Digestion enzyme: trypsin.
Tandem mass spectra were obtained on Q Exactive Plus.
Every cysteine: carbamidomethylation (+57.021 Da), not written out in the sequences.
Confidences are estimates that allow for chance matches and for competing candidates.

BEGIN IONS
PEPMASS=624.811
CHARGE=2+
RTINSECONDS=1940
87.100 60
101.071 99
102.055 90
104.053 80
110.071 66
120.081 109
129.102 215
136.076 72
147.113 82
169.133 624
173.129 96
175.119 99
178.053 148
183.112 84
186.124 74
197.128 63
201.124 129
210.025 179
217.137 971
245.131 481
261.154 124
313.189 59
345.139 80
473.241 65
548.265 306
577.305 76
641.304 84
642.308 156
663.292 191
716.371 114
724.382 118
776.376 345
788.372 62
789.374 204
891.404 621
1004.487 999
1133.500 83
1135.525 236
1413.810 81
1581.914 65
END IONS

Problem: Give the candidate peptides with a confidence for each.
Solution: IMIDLDGTENK
P(correct): 99%

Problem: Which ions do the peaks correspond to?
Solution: 102.06 (imm. E) | 104.05 (imm. M) | 129.10 (y1-H2O) | 147.11 (y1) | 217.14 (a2) | 245.13 (b2) | 261.15 (y2) | 345.14 (TEN internal) | 473.24 (b4) | 548.27 (y5) | 663.29 (y6) | 776.38 (y7) | 891.40 (y8) | 1004.49 (y9) | 1135.53 (y10)